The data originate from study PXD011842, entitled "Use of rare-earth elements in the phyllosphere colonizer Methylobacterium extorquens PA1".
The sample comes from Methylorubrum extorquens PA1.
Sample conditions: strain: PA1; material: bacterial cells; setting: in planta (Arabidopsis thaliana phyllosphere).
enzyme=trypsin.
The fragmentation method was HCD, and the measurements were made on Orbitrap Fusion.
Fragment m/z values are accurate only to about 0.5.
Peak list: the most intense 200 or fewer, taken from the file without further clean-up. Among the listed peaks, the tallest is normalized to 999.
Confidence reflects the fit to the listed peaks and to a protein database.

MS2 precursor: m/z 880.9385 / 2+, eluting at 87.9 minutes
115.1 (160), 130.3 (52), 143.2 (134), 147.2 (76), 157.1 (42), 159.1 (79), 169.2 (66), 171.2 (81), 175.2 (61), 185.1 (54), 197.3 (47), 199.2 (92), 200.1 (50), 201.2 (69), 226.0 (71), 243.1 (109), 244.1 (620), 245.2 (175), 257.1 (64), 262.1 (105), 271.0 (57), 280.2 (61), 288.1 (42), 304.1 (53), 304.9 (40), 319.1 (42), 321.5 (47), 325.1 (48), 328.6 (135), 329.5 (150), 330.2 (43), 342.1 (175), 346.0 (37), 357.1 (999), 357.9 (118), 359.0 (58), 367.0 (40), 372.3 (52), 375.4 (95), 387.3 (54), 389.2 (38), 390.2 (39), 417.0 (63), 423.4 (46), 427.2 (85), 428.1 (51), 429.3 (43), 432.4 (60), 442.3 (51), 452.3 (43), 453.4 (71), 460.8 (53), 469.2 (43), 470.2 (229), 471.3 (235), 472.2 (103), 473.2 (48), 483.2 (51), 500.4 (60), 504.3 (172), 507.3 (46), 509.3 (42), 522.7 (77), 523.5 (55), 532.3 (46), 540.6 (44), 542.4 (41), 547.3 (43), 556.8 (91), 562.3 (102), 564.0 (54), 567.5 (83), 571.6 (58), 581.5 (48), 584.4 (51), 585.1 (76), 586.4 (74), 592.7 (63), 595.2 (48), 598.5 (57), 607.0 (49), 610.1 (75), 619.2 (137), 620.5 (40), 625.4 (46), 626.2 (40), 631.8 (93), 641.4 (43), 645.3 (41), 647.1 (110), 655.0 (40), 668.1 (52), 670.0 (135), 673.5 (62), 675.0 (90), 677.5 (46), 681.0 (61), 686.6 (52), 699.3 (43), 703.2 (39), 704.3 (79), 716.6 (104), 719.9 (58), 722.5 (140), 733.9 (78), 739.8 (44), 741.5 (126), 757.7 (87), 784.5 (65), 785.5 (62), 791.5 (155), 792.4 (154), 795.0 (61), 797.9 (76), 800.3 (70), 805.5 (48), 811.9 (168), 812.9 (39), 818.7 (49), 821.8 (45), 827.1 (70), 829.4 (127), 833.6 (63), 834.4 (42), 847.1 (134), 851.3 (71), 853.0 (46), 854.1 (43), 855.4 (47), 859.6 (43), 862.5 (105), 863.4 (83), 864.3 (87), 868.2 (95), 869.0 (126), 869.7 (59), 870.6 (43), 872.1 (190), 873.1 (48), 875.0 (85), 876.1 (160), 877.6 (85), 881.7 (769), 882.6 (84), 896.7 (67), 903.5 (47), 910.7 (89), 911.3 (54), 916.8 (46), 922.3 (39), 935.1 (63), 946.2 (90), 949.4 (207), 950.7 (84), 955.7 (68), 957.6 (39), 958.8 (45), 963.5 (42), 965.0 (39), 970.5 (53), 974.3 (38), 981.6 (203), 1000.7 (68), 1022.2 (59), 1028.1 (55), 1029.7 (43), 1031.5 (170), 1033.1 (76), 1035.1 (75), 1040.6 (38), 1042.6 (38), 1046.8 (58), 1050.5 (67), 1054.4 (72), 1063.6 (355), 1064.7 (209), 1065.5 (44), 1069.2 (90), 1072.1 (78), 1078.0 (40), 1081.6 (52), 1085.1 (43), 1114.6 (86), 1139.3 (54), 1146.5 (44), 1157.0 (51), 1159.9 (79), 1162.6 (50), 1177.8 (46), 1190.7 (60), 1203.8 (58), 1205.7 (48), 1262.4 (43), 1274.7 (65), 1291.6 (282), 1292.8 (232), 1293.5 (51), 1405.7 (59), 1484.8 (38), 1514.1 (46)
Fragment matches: [(175.2, "y1"), (262.1, "y2"), (375.4, "y3"), (504.3, "y4"), (704.3, "y6"), (791.5, "y7"), (862.5, "y8"), (949.4, "y9"), (1063.6, "y10"), (1291.6, "y12"), (115.1, "b1"), (244.1, "b2"), (357.1, "b3"), (470.2, "b4"), (970.5, "b9"), (226.0, "b2-H2O"), (452.3, "b4-H2O"), (1040.6, "b10-NH3"), (442.3, "a4"), (784.5, "a7"), (872.1, "p-H2O 2+"), (357.9, "b3 isotope"), (1064.7, "y10 isotope"), (1292.8, "y12 isotope")]
Potential peptides:
#1 (+43.01)-AELIDINSASAEELSR - 85%
Formula: C72H121N21O30; Mass error: +2.1 ppm; Intensity explained: 27%; Backbone bonds with an ion: 13 of 15; Observed mass: 1759.862 Da